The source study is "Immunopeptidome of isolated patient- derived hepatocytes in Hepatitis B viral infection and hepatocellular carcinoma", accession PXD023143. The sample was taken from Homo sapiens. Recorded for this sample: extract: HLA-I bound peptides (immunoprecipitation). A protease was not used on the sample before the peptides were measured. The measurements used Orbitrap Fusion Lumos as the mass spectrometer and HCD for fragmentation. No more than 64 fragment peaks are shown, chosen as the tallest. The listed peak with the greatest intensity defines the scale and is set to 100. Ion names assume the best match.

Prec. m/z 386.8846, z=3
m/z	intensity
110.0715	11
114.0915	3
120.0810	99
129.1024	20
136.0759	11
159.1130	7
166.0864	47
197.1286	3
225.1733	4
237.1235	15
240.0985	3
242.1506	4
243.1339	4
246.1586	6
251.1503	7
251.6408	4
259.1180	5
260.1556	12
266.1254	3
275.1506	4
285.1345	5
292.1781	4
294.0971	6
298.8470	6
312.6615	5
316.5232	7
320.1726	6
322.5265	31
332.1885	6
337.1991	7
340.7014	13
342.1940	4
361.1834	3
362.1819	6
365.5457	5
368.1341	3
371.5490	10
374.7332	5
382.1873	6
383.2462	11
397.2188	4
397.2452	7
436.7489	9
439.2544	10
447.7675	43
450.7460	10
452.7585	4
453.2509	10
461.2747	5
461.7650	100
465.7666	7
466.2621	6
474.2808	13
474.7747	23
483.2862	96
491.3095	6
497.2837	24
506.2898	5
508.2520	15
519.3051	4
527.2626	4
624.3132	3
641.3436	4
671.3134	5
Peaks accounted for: y1 at 166.09, y2 at 237.12, b2 at 240.10, b5++ at 340.70, b6++ at 397.25, b7++ at 461.77, b8++ at 497.28, b5-NH3++ at 332.19, b7-H2O++ at 452.76, b7-NH3++ at 453.25, immonium F at 120.08
Assignment: (-17.03)-QQRKRLEAF
Posterior probability: 99%
Competing matches: n/a
Molecular formula: C51H83N17O14; Calculated mass: 1157.6305 Da; Precursor error: +1.2 ppm; Matched intensity: 39%; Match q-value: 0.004; Protein: Dual specificity mitogen-activated protein kinase kinase 1 (MAP2K1, Q02750); Position in protein: 45-53; Taxon: Homo sapiens; Precursor neutral mass: 1157.632 Da